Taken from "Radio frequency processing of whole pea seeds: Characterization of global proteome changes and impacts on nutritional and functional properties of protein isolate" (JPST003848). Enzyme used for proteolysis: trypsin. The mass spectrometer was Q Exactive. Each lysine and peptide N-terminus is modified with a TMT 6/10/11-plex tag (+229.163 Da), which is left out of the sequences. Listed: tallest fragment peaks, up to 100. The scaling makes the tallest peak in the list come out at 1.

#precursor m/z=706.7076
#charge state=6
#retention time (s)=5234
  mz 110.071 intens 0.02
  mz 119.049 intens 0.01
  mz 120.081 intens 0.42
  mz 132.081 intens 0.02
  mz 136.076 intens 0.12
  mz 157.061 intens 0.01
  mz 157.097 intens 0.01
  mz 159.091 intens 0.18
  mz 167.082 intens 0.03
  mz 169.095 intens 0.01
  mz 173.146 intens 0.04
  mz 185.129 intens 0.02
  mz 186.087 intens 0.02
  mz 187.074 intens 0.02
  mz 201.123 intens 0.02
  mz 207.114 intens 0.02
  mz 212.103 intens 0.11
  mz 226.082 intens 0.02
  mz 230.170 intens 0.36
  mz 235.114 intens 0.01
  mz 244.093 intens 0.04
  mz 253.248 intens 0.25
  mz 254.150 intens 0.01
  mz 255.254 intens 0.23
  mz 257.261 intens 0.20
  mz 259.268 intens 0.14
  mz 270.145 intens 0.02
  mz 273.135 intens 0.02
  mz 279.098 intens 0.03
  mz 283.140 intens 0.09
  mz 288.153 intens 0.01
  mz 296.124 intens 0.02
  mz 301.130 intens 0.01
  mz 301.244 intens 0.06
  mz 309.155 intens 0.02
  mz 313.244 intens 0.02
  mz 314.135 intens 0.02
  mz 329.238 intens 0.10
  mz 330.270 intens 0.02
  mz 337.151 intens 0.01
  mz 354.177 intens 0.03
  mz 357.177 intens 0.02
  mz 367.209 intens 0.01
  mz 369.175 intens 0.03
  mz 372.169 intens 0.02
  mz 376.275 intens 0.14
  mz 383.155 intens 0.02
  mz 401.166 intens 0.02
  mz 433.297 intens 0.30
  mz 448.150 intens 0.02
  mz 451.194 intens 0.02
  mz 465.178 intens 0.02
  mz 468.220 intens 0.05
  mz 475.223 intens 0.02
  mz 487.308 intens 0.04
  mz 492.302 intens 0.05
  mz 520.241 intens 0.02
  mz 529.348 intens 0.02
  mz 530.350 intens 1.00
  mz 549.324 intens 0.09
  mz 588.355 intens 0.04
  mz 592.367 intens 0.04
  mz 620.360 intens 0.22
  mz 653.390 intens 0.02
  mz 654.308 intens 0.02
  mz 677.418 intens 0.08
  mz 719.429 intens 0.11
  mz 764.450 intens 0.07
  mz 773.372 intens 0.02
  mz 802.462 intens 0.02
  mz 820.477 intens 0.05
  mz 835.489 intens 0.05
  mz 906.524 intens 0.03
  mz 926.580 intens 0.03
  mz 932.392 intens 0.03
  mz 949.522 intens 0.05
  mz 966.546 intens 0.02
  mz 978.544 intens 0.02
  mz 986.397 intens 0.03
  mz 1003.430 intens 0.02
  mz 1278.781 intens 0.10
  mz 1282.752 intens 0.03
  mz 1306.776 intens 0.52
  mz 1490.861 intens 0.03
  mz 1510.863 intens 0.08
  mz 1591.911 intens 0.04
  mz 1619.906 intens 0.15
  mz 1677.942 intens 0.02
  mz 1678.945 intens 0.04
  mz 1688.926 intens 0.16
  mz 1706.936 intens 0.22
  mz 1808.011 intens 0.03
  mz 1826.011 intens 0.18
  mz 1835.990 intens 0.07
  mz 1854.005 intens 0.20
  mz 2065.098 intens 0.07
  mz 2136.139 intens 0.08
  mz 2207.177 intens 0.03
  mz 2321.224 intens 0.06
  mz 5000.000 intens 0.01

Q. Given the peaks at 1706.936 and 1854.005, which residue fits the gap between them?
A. Gap of 147.069 observed, consistent with residue mass 147.068 for phenylalanine (F).

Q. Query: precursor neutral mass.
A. Take the m/z, subtract 1.00728, multiply what remains by 6, and you get 4234.202 Da.

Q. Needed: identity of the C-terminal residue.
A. Lysine [K].

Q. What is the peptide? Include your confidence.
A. VYGAVTEKPSESFPNAANWYDAVSSSLAASFPGK - high

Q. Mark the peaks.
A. y_3 = 530.350, b_8 = 1306.776, F immonium = 120.081, intact tag = 230.170, y_2 = 433.297, b_12 = 1706.936, b_4 = 620.360, b_13 = 1854.005, W immonium = 159.091, a_13 = 1826.011, b_12-H2O = 1688.926, b_11 = 1619.906, y_1 = 376.275, Y immonium = 136.076, int(PN) = 212.103, b_5 = 719.429, b_1 = 329.238, a_8 = 1278.781, int(PNA) = 283.140, b_3 = 549.324, y_4 = 677.418, b_16 = 2136.139, y_5 = 764.450, b_15 = 2065.098, b_13-H2O = 1835.990, a_1 = 301.244, b_18 = 2321.224, y_6 = 835.489, b_7 = 949.522, b_6 = 820.477, int(PNAAN) = 468.220, b_2 = 492.302, a_4 = 592.367, int(TEK) = 588.355, int(EK) = 487.308, a_12 = 1678.945, a_11 = 1591.911, b_10 = 1490.861, int(PNAA) = 354.177, y_7 = 906.524, int(YD) = 279.098, b_17 = 2207.177, int(NW-CO) = 273.135, int(PSE) = 314.135, int(PSES) = 401.166, int(VT) = 201.123, int(PSE-H2O) = 296.124, b_6-H2O = 802.462, int(SSL-H2O) = 270.145, int(ANW) = 372.169, int(LA) = 185.129, int(WYD) = 465.178, int(NA) = 186.087, int(SSL) = 288.153, int(NW) = 301.130

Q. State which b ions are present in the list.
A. b1, b2, b3, b4, b5, b6, b7, b8, b10, b11, b12, b13, b15, b16, b17 and b18.